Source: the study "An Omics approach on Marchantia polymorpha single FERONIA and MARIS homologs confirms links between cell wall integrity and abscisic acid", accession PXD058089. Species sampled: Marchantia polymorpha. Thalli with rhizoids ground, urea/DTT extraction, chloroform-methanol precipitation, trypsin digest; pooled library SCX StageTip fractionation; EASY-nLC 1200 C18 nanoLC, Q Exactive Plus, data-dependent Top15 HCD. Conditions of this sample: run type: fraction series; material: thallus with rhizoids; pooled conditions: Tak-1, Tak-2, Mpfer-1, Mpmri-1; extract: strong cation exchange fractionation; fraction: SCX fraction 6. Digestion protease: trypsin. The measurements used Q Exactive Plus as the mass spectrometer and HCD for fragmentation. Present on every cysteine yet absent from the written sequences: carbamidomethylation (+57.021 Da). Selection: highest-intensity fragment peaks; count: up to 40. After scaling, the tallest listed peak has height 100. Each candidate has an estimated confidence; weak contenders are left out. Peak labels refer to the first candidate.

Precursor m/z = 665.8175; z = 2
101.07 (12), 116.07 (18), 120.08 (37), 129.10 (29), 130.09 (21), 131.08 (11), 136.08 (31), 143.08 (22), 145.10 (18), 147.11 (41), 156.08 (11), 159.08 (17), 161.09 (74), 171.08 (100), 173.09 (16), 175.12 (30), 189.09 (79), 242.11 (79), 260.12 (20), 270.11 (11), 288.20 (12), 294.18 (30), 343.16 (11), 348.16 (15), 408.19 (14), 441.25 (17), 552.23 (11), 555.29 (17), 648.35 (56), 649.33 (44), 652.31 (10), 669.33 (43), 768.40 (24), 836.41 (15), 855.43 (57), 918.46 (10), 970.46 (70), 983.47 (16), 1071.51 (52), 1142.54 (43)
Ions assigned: y1 147.11, y2 294.18, y3 441.25, y4 555.29, y5 669.33, y6 768.40, y7 855.43, y8 970.46, y9 1071.51, y10 1142.54, b2 189.09, b3 260.12, y1-H2O 129.10, y1-NH3 130.09, y5-NH3 652.31, b2-H2O 171.08, b3-H2O 242.11, b4-H2O 343.16, a2 161.09, internal-SA-CO 131.08, internal-AT-CO 145.10, internal-SA 159.08, internal-AT 173.09, imm F 120.08
Call: TSATDSVNNFFK 0.99
Elemental formula: C58H87N15O21
Calculated monoisotopic mass: 1329.6201 Da
Error: +0.3 ppm
Share of listed intensity explained: 74%
Bond coverage: 10 of 11
From protein: Rhodanese domain-containing protein (AXG93_4295s1340, A0A176WAV0)
Species: Marchantia polymorpha
Observed mass: 1329.620 Da